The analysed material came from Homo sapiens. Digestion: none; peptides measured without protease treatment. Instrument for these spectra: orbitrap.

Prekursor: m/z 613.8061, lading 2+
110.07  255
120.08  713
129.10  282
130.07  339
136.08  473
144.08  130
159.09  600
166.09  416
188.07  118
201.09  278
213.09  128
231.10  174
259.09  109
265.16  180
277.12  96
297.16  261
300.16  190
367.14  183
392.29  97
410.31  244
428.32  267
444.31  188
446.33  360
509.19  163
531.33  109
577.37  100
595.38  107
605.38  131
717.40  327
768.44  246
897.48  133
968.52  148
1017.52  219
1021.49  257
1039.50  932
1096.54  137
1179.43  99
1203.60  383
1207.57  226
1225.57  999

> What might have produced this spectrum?
EEAEYVRALF, probability 99%

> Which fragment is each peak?
166.09 y1
605.38 y5
768.44 y6
897.48 y7
968.52 y8
259.09 b2
231.10 a2
120.08 immonium F
136.08 immonium Y

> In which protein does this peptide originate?
Adapter molecule crk (CRK, P46108), residues 132 to 141.

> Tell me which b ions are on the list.
b2.

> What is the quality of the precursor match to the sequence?
The m/z calculates to 613.8062, so the error is -0.2 ppm.